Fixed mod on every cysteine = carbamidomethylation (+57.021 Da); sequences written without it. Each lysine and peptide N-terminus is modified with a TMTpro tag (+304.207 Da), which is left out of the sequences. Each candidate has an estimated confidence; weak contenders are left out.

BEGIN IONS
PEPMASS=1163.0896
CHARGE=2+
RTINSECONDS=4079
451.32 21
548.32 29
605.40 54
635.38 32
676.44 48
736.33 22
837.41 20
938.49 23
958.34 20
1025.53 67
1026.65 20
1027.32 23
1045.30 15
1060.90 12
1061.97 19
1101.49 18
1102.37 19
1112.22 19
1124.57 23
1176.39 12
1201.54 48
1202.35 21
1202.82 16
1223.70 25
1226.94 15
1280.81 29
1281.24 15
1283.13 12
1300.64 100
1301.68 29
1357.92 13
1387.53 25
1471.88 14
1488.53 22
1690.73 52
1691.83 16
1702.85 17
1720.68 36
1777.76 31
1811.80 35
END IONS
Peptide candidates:
1. SQDCYSGVVSTTMGPK: confident
Mods: only the fixed ones
Share of listed intensity explained: 77%
Measured neutral mass: 2324.165 Da
Assigned peaks:
y1 451.32
y2 548.32
y3 605.40
b3 635.38
y4 736.33
y5 837.41
y6 938.49
b5 958.34
y7 1025.53
y7 M+1 1026.65
b6-H2O 1027.32
b6 1045.30
b7 1102.37
y8 1124.57
b8 1201.54
b8 M+1 1202.35
y9 1223.70
y10 1280.81
b9 1300.64
b9 M+1 1301.68
b10 1387.53
b11 1488.53
y13 1690.73
y13 M+1 1691.83
b13-H2O 1702.85
b13 1720.68
b14 1777.76

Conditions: Derived from Macaca mulatta. Proteins were subjected to digestion with trypsin. The measurements were made on Orbitrap Fusion. Fragment m/z values are accurate only to about 0.5.